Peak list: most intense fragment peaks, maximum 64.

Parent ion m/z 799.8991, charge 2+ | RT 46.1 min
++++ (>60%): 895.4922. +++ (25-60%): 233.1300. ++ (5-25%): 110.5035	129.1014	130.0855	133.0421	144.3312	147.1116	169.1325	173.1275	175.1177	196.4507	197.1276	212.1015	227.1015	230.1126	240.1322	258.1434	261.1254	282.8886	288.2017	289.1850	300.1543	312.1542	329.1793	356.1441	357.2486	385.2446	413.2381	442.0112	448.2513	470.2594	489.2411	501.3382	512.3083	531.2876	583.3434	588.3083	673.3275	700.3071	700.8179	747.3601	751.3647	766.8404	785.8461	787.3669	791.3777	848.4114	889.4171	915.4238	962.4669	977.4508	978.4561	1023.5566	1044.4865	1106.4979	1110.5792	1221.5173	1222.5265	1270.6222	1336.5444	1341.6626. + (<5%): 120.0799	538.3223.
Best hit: GTVAC(cam)SQPPLVENAR
Reliability: very high
Other possibilities: none in contention
Formula: C66H111N21O23S
Monoisotopic mass: 1597.7882 Da
Mass error: -2.9 ppm
Matched intensity: 33%
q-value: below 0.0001
Observed mass: 1597.784 Da
Order not shown by the fragments: G1-V3, C5-S6, P8-L10, E12-A14
Interpreted peaks: Imm-C(cam) 133.0421 | y1 175.1177 | b3-18 240.1322 | b3 258.1434 | b4 329.1793 | y8^2 448.2513 | y4 489.2411 | y5 588.3083 | precursor-17^2 791.3777 | y8 895.4922 | y9 1023.5566 | b11 1110.5792 | y11 1270.6222 | y12 1341.6626
Likely also present: M(ox)LDDEETTDNELR/2 at m/z 798.84, with b2 261.1254 | y2 288.2017 | y4 531.2876 | y6 747.3601 | y7 848.4114 | y8 977.4508 | y9 1106.4979 | y10 1221.5173 | y11 1336.5444

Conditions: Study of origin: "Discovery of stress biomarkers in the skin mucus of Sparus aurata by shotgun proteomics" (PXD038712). Species of origin: Sparus aurata. The digesting enzyme was trypsin. The instrument used was Q Exactive.